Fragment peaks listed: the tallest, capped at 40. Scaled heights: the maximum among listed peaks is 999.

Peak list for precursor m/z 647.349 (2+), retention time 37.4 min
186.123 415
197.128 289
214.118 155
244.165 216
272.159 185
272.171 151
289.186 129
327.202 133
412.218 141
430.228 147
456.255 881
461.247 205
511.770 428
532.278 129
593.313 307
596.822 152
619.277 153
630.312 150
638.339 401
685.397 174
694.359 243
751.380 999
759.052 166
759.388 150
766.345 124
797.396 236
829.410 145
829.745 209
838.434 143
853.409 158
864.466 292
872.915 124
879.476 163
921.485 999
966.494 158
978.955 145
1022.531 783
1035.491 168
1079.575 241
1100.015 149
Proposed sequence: TGLTGLGTHPSPR [confident]
Calculated monoisotopic mass: 1292.6837 Da; Matched intensity: 62%; Bond coverage: 9 of 12; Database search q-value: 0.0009; Source protein: NADH-ubiquinone oxidoreductase-like protein (CTHT_0029890, G0S8H4); Residues: 34-46; Protein's organism: Chaetomium thermophilum; Termini: one end was not made by the enzyme
Fragment matches:
  272.171 y2
  456.255 y4
  593.313 y5
  694.359 y6
  751.380 y7
  864.466 y8
  921.485 y9
  461.247 y9^2
  596.822 y12^2
  272.159 b3
  430.228 b5
  838.434 b9
  1022.531 b11
  511.770 b11^2
  412.218 b5-18
  244.165 a3
  638.339 prec-18^2

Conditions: The sample was sourced from Thermochaetoides thermophila. Experimental condition: material: purified mitochondrial complex I. Peptides were produced with trypsin as the protease. Mass spectrometer Orbitrap Fusion Lumos, fragmentation HCD.